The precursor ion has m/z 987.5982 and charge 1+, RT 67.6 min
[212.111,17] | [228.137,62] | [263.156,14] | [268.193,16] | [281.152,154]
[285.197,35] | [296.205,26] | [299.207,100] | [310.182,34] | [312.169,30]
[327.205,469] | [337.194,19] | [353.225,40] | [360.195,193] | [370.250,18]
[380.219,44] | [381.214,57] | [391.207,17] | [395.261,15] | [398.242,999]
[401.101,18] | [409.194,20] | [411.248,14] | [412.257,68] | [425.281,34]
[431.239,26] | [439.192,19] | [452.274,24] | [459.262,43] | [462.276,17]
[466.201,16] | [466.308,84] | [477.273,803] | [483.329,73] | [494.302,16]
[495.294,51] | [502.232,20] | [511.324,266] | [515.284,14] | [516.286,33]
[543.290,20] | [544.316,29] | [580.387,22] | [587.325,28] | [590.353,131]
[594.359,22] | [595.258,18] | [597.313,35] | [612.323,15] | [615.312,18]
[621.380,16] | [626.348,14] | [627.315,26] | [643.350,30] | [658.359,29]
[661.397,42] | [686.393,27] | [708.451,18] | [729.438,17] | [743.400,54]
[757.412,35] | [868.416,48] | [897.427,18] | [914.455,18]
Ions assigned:
mz,ion
281.152,y2
380.219,y3
477.273,y4
590.353,y5
661.397,y6
228.137,b2
327.205,b3
398.242,b4
511.324,b5
459.262,y4-18
381.214,b4-17
494.302,b5-17
299.207,a3
370.250,a4
483.329,a5
360.195,int. PVY
Best hit: NLVAIPVYV (99%)
PTMs: none; Elemental formula: C48H78N10O12; Mass error: +11.0 ppm; Intensity explained: 73%

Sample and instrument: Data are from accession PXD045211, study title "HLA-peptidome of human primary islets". Sample: Homo sapiens. Experimental condition: material: pancreatic islets; clinical group: non-diabetic donor; treatment: none (untreated); extract: HLA class I-bound peptides (W6/32 immunoprecipitation). No protease digestion was performed before the peptides were measured. For these measurements the instrument was timsTOF SCP.